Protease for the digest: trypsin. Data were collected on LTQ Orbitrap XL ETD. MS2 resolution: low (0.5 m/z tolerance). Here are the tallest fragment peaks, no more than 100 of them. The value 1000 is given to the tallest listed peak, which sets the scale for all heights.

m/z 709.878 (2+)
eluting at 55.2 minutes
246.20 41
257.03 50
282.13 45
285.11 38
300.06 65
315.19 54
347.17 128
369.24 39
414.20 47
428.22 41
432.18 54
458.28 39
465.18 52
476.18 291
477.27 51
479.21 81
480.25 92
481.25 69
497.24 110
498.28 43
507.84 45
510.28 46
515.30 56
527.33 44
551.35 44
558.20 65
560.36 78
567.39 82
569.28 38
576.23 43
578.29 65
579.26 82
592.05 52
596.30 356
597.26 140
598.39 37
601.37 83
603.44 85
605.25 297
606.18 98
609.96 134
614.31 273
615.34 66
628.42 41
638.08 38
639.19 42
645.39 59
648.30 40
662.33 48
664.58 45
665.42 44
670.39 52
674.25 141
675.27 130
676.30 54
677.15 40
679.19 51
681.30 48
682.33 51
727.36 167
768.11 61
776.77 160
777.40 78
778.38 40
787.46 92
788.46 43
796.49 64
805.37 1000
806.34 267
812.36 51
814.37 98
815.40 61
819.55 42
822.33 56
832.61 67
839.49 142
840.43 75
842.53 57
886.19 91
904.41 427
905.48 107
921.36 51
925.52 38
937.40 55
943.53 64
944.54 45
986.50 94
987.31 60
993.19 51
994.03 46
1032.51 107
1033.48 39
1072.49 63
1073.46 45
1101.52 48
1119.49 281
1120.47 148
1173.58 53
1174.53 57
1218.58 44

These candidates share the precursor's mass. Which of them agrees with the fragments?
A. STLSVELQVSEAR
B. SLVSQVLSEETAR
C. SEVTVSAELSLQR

B

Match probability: 99%
Fragment assignments:
246.20,y2
347.17,y3
476.18,y4
605.25,y5
805.37,y7
904.41,y8
1032.51,y9
1119.49,y10
1218.58,y11
609.96,y11(2+)
300.06,b3
515.30,b5
614.31,b6
727.36,b7
814.37,b8
943.53,b9
1072.49,b10
1173.58,b11
458.28,y4-H2O
674.25,y6-H2O
1101.52,y10-H2O
282.13,b3-H2O
369.24,b4-H2O
497.24,b5-H2O
596.30,b6-H2O
796.49,b8-H2O
925.52,b9-H2O
477.27,y4 13C
606.18,y5 13C
615.34,b6 13C
806.34,y7 13C
815.40,b8 13C
905.48,y8 13C
944.54,b9 13C
1033.48,y9 13C
1073.46,b10 13C
1120.47,y10 13C